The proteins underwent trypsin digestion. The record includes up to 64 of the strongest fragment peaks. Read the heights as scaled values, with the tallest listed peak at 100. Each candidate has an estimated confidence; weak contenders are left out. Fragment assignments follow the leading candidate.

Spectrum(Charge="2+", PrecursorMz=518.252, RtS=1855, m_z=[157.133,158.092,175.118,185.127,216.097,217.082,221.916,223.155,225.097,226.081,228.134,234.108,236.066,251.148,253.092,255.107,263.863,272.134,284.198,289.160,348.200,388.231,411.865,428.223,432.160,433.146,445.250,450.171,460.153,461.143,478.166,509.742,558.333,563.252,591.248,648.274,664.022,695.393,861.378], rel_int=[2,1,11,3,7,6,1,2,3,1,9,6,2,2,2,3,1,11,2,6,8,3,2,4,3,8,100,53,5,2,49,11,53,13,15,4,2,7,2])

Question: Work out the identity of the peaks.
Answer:
158.09	y1-NH3
175.12	y1
223.16	internal-HL-CO
225.10	internal-DH-CO
226.08	b2
251.15	internal-HL
253.09	internal-DH
272.13	y2-NH3
289.16	y2
348.20	y6 2+
388.23	y3
428.22	y4-NH3
445.25	y4
450.17	a4
460.15	b4-H2O
461.14	b4-NH3
478.17	b4
509.74	precursor-NH3 2+
558.33	y5
563.25	a5
591.25	b5
648.27	b6
695.39	y6
861.38	b8

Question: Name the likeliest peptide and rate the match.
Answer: (-17.03)-QNDHLGVNR - 99%

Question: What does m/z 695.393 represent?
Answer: That's y6 at m/z 695.393, in other words the last 6 residues (HLGVNR), charge 1+.

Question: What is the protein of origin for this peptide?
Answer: Protein HAIKU1 (IKU1, O82170), residues 6 to 14; number of other genes with the same peptide: 2.

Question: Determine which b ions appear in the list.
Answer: b2, b4, b5, b6 and b8.